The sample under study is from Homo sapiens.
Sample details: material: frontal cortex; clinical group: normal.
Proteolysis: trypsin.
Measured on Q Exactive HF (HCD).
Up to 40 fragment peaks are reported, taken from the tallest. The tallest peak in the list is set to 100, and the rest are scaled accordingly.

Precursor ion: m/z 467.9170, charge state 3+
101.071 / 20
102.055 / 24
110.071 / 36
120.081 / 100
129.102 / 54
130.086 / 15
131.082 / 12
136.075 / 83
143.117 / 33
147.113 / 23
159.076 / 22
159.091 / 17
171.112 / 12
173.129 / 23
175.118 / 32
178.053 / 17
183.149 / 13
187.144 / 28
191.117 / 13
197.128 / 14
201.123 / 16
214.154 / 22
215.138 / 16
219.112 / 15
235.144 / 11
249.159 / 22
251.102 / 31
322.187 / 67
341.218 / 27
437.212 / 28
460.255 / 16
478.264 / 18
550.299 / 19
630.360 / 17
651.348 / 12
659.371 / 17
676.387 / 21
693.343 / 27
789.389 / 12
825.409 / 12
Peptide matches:
#1 KTFTVSSTLDFR (confident, 99%)
Formula: C63H100N16O20
Precursor mass error: -0.6 ppm
Bonds covered: 7 of 11
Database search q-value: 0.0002
Residues whose order the peaks leave open: K1-T4
Fragment annotation: 120.081 [imm. F], 322.187 [y2], 175.118 [y1], 437.212 [y3], 550.299 [y4], 478.264 [b4], 460.255 [b4-H2O], 219.112 [y3++], 825.409 [y7], 651.348 [y5]